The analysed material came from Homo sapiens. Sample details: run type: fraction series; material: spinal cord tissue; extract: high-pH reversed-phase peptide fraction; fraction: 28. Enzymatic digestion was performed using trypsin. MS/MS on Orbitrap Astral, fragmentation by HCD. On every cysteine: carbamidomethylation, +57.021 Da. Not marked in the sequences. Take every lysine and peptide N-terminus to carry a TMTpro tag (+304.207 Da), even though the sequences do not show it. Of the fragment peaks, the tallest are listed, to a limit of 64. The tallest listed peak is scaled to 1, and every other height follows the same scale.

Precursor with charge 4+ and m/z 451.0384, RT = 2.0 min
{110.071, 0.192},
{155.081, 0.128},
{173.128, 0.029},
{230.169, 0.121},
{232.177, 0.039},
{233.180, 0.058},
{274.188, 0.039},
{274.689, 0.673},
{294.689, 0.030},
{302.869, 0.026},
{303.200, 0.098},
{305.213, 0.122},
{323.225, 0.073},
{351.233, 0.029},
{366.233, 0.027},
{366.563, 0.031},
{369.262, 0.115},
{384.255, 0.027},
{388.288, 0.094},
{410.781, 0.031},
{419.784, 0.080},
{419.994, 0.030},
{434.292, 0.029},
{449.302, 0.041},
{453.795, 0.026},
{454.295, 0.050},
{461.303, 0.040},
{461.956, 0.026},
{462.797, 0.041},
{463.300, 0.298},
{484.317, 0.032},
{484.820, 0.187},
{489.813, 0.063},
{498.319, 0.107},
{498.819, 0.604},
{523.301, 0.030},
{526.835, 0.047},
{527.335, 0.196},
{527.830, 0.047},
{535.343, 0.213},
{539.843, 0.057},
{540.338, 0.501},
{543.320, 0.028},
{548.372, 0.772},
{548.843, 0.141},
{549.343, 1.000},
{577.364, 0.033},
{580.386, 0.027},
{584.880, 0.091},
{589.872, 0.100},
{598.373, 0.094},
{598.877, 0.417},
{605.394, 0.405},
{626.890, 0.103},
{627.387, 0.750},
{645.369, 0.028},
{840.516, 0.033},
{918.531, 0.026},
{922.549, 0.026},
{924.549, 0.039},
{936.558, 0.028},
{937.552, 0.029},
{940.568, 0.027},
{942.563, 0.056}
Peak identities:
mz,ion
548.372,y2
274.689,y2 2+
605.394,y3
303.200,y3 2+
369.262,b1 2+
419.784,b2 2+
463.300,b3 2+
498.819,b4 2+
549.343,b5 2+
598.877,b6 2+
627.387,b7 2+
434.292,y1-NH3
294.689,y3-NH3 2+
410.781,b2-H2O 2+
454.295,b3-H2O 2+
489.813,b4-H2O 2+
540.338,b5-H2O 2+
589.872,b6-H2O 2+
155.081,internal-GP
305.213,tag ion
Candidate peptides:
  KTSATVGPK: 99%
Molecular formula: C62[13C]21H144N14[15N]6O22 | Calculated monoisotopic mass: 1800.1291 Da | Precursor mass error: -2.5 ppm | Share of listed intensity explained: 70% | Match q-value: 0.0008 | Taxon: Homo sapiens | Residues the ladder does not order: P8-K9